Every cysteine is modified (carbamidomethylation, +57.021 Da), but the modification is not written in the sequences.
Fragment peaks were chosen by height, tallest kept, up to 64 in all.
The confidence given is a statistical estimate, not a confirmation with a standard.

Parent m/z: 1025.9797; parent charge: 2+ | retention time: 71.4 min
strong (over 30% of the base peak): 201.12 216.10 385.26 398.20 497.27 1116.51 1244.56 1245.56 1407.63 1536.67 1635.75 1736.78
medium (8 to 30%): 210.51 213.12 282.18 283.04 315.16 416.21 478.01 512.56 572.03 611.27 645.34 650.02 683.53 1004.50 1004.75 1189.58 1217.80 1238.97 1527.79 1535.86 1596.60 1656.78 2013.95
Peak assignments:
385.26: y3 +PLR
645.34: y5 +ME
1116.51: y10
1244.56: y11 +Q
1407.63: y12 +Y
1536.67: y13 +E
1635.75: y14 +V
1736.78: y15 +T
216.10: b2 +SQ
315.16: b3 +V
416.21: b4 +T
398.20: b4-H2O
497.27: b5-H2O
201.12: internal VT
1245.56: y11 isotope
Assignment: SQVTVEYQDNNGAMEPLR - 99%
Molecular formula: C85H135N25O32S | Protein: S-adenosylmethionine synthase (mat2al, A0A671WRS4) | Protein's organism: Sparus aurata | Stretches of unproven order: S1-Q2, D9-A13, M14-E15, P16-R18

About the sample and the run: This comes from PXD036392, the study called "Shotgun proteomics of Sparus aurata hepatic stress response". The sample analysed here came from Sparus aurata. Sample conditions: material: liver; trial: net handling; time: 45 days. Peptides were generated by digestion with trypsin. Measurements were performed with Q Exactive as the instrument.